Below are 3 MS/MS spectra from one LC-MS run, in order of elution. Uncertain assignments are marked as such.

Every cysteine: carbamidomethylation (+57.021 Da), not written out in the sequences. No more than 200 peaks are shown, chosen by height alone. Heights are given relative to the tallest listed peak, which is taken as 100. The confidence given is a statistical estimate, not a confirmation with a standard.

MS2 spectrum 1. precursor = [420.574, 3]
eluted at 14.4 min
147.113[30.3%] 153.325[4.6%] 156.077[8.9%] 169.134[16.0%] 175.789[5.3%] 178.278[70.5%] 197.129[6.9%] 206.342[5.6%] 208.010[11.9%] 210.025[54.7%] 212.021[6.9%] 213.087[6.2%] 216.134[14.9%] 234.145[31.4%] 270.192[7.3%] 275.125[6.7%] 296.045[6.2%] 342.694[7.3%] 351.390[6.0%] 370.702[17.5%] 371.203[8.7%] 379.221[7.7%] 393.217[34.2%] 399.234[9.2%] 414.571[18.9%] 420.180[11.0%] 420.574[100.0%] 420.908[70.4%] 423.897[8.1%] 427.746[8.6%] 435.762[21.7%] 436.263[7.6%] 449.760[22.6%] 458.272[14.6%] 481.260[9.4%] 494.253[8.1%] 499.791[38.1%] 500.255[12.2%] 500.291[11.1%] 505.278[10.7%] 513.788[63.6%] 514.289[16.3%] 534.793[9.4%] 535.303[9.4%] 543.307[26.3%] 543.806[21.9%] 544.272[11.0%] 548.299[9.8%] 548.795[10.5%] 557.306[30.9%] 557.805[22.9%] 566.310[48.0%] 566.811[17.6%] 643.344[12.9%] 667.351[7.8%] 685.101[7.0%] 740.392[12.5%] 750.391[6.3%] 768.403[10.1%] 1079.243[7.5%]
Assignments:
ion	m/z
y1 +K	147.113
y2 +S	234.145
b2 +RL	270.192
b3 +E	399.234
b5²⁺ +RE	342.694
b6²⁺ +T	393.217
b7²⁺ +L	449.760
b8²⁺ +Q	513.788
b9²⁺ +S	557.306
y2-H2O	216.134
y9-H2O²⁺	543.307
b5-NH3	667.351
b6-NH3	768.403
b8-NH3²⁺	505.278
b9-H2O²⁺	548.299
b9-NH3²⁺	548.795
precursor-H2O³⁺	414.571
precursor³⁺	420.574
precursor³⁺ isotope	420.908
b8²⁺ isotope	514.289
y9-H2O²⁺ isotope	543.806
b9²⁺ isotope	557.805
Best match: RLERETLQSK (probable)
Explained intensity: 52%
Backbone bonds with an ion: 7 of 9
Precursor neutral mass: 1258.700 Da

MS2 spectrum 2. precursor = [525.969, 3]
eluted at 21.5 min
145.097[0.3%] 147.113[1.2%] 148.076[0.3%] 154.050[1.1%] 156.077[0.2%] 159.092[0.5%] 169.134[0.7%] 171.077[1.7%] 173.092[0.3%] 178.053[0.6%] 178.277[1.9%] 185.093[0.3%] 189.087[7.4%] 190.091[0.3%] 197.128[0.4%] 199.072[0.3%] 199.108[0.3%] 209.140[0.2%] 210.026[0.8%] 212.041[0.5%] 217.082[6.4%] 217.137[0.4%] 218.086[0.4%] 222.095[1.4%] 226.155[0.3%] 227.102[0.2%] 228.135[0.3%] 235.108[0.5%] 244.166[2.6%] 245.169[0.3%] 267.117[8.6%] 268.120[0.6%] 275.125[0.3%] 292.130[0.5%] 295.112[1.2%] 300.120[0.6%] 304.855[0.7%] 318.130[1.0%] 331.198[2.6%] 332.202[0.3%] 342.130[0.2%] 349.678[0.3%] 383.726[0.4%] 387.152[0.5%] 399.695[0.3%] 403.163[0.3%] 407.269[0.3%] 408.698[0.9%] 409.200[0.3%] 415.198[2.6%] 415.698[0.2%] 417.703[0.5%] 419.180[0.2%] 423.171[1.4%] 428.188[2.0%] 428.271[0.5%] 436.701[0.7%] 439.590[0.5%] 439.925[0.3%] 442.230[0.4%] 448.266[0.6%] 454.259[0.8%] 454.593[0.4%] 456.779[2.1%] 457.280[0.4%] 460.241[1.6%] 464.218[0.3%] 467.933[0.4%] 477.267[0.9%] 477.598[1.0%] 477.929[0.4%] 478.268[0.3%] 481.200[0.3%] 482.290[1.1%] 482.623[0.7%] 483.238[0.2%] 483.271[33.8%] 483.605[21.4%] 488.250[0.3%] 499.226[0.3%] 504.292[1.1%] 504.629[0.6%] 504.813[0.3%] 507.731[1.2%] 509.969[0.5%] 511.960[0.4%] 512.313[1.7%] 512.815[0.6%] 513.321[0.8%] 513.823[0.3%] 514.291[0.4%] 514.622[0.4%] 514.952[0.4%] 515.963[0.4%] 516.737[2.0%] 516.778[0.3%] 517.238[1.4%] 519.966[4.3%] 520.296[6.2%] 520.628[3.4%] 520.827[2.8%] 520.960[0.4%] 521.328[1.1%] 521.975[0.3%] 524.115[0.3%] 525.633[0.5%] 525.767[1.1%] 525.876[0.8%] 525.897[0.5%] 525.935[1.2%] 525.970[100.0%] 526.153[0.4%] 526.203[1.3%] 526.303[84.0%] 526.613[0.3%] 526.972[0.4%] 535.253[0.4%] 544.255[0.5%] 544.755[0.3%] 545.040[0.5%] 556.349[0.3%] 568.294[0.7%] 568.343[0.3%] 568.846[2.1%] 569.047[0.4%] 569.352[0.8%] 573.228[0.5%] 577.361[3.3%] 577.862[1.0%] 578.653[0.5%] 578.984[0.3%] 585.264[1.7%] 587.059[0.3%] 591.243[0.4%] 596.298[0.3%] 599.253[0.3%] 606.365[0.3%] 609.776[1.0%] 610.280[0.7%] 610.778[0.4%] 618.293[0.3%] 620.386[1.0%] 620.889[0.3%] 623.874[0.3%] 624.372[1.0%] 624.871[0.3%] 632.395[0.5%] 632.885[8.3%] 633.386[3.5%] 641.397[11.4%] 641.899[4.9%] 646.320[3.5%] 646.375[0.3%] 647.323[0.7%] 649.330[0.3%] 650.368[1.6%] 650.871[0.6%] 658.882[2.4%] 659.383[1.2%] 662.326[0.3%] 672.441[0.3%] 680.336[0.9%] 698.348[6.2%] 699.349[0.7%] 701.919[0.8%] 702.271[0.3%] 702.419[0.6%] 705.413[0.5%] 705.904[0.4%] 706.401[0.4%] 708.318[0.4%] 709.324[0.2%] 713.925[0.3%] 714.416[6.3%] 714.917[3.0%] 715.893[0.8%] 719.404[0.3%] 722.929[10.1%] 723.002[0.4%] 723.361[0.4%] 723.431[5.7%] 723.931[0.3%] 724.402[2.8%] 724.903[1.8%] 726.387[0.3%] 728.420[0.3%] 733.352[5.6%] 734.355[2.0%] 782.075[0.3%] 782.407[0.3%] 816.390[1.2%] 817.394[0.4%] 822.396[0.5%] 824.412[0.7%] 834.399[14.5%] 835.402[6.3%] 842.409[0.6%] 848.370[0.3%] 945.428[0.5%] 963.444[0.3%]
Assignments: no ion series assigned
Best match: not identified
Precursor neutral mass: 1574.885 Da

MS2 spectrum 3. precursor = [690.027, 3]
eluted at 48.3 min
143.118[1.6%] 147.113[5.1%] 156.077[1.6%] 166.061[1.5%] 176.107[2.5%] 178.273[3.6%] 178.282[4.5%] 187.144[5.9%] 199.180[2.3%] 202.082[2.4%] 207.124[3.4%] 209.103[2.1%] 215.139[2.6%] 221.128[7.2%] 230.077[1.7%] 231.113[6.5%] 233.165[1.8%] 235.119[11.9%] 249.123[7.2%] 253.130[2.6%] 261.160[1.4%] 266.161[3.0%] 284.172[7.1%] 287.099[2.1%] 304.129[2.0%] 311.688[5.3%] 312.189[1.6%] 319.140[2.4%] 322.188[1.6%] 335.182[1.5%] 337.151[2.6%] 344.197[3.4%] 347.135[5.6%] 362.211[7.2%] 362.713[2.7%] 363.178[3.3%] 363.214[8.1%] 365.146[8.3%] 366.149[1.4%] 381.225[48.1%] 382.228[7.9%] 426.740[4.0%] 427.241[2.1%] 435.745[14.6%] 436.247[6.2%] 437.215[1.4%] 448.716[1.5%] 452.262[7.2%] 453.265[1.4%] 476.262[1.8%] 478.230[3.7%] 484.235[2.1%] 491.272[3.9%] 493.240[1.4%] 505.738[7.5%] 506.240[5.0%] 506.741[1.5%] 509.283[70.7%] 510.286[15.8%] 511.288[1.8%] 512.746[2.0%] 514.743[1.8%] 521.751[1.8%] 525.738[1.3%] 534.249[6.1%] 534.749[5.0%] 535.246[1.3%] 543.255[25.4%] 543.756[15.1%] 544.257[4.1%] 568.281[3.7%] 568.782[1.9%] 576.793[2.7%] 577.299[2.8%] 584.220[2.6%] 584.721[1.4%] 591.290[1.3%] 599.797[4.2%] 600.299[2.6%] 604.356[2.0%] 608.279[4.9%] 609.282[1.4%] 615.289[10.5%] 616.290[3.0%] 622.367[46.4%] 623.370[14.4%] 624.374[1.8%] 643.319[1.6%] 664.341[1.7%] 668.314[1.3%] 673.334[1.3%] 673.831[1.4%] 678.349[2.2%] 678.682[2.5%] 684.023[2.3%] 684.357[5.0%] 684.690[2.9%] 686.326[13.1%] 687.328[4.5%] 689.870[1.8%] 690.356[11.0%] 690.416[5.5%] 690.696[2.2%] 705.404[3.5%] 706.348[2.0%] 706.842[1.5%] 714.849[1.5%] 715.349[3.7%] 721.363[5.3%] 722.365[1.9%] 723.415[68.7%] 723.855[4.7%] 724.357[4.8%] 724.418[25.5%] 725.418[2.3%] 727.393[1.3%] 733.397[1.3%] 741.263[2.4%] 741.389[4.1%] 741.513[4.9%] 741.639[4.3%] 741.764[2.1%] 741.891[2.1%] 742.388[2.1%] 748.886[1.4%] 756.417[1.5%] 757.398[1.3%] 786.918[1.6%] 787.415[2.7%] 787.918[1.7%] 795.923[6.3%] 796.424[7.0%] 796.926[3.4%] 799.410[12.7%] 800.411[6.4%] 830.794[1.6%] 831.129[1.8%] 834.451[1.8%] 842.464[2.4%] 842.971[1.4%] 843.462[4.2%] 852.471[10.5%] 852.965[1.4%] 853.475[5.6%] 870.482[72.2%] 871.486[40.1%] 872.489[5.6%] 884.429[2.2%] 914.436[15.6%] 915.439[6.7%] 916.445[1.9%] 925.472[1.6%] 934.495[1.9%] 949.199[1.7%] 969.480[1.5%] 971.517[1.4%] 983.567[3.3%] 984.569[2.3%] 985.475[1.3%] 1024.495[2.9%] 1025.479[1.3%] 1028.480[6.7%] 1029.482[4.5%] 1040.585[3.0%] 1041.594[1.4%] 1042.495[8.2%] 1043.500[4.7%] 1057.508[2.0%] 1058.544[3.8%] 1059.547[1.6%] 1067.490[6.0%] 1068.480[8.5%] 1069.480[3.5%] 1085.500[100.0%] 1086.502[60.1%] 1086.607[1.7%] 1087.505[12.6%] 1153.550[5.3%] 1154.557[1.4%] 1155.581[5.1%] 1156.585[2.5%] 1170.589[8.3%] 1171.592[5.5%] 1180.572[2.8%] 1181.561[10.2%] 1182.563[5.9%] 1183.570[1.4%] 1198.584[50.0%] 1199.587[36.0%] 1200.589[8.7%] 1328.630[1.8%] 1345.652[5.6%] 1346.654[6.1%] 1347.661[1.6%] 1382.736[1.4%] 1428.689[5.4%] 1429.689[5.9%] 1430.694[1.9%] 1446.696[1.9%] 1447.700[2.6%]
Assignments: no ion series assigned
Best match: no confident match
Precursor neutral mass: 2067.059 Da

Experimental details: Organisms in this study: Homo sapiens and Mus musculus. Recorded for this sample: genotype: JMJD5 wild type. The digesting enzyme was trypsin. For these measurements the instrument was Orbitrap Fusion Lumos and fragmentation was done by HCD.